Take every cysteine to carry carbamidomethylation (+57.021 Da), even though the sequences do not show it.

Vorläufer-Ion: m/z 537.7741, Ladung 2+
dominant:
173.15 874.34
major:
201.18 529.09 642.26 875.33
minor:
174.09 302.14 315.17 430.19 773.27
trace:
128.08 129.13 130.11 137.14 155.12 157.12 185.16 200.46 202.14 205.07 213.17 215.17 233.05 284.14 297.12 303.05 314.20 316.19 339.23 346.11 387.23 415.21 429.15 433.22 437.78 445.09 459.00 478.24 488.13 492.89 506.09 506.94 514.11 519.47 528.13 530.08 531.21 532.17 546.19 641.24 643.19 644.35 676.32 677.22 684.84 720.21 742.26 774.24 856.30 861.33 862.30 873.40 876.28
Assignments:
155.12,y1 +K[Label:13C(6)15N(2)]
315.17,y2 +C
430.19,y3 +D
642.26,y5 +IV
773.27,y6 +M
874.34,y7 +T
437.78,y7++
201.18,b2 +TV
302.14,b3 +T
433.22,b4 +M
856.30,y7-H2O
284.14,b3-H2O
415.21,b4-H2O
528.13,b5-H2O
173.15,a2
643.19,y5 isotope
774.24,y6 isotope
875.33,y7 isotope
Best hit: TVTMIVDCK[Label:13C(6)15N(2)]
How sure: high
Precursor mass error: -0.4 ppm; Explained intensity: 70%; Bonds covered: 6 of 8; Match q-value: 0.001

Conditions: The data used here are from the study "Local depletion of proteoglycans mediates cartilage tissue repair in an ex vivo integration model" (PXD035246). Sample organism: Sus scrofa domesticus. Recorded for this sample: material: articular cartilage explant; medium: SILAC DMEM with 10% dialyzed FBS, heavy arginine and lysine. Protease used: trypsin. Acquisition details: instrument Orbitrap Fusion Lumos, fragmentation HCD. Fragment tolerance: 0.5 m/z.